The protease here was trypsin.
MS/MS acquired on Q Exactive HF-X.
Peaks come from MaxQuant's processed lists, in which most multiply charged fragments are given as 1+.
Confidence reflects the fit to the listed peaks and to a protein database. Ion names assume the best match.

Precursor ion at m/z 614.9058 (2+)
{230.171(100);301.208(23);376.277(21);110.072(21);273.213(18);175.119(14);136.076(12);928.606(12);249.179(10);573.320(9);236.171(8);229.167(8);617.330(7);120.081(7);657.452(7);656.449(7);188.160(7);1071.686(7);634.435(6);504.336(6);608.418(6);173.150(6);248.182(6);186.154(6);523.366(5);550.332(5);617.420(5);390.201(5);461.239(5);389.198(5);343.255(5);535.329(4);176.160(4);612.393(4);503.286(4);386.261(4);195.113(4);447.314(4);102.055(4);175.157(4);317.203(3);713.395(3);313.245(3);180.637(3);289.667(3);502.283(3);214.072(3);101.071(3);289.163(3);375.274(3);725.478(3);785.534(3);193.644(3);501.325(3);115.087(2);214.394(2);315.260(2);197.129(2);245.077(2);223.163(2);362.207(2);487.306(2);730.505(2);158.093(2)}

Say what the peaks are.
m/z 101.071: immonium Q
m/z 230.171: whole tag
m/z 273.213: a(1)
m/z 301.208: b(1)
m/z 376.277: y(1)
m/z 487.306: y(2)-NH3
m/z 504.336: y(2)
m/z 612.393: b(4)
m/z 617.420: y(3)
m/z 725.478: b(5)
m/z 730.505: y(4)
m/z 928.606: y(6)

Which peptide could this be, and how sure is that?
1) (+229.16)-APTLLQK(+229.16) 98%